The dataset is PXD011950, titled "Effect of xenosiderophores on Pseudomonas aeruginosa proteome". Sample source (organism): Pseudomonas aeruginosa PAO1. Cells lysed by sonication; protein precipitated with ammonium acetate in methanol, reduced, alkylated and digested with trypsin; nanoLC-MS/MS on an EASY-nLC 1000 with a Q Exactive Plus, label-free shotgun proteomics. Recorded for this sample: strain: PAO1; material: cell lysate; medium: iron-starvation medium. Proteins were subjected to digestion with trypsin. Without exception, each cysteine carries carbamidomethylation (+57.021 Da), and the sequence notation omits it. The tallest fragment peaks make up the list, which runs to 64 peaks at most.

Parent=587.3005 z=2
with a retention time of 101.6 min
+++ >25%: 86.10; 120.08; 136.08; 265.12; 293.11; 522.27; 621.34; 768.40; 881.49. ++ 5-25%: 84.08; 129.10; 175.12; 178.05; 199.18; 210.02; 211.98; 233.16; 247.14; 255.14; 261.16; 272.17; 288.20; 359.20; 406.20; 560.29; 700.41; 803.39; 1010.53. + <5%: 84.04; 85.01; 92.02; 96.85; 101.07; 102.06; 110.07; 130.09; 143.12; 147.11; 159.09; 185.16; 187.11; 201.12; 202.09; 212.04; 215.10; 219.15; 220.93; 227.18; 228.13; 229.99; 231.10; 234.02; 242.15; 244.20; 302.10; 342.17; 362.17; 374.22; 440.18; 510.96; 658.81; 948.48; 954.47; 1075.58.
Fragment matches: 175.12 y1 +R | 272.17 y2 +P | 359.20 y3 +S | 522.27 y4 +Y | 621.34 y5 +V | 768.40 y6 +F | 881.49 y7 +I | 1010.53 y8 +E | 293.11 b2 +YE | 406.20 b3 +I | 255.14 y2-17 | 342.17 y3-17 | 265.12 a2 | 219.15 internal FV-28 | 233.16 internal IF-28 | 247.14 internal FV | 261.16 internal IF | 84.04 imm(E-18) | 86.10 imm(L/I) | 102.06 imm(E) | 120.08 imm(F) | 136.08 imm(Y)
Leading candidate: YEIFVYSPR
Confidence: 0.99
PTMs: none
Elemental formula: C57H80N12O15
Precursor mass error: -0.1 ppm
Protein's organism: Pseudomonas aeruginosa
Observed mass: 1172.586 Da
Residues whose order the peaks leave open: none